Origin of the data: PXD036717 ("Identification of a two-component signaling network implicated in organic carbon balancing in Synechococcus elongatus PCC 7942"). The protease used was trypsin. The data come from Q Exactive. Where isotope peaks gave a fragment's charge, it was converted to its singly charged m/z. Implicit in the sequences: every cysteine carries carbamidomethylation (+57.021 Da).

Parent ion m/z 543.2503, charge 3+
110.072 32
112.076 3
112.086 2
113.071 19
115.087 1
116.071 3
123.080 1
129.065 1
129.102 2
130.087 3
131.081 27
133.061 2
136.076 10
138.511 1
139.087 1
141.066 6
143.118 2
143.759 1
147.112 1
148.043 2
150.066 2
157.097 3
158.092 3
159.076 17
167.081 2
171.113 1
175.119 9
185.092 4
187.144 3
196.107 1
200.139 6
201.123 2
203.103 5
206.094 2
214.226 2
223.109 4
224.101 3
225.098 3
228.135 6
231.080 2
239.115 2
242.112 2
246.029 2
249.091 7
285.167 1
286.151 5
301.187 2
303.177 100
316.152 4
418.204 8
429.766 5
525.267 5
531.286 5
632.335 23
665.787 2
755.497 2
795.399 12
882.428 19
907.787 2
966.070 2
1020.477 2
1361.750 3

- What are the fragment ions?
  175.12 → y_1
303.18 → y_2
418.20 → y_3
531.29 → y_4
632.34 → y_5
795.40 → y_6
882.43 → y_7
159.08 → b_2
158.09 → y_1-NH3
285.17 → y_2-H2O
286.15 → y_2-NH3
141.07 → b_2-H2O
242.11 → b_3-CH4SO
131.08 → a_2
185.09 → internal-TT-H2O
203.10 → internal-TT
225.10 → internal-HS
231.08 → internal-TM(+15.99)-H2O
239.12 → internal-TH
249.09 → internal-TM(+15.99)
110.07 → Imm-H
112.09 → Imm-R-NH3
136.08 → Imm-Y

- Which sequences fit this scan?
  {"GTM(+15.99)TTTHSYTLDQR": 0.98}

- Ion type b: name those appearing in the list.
  b2.

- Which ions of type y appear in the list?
  y1, y2, y3, y4, y5, y6 and y7.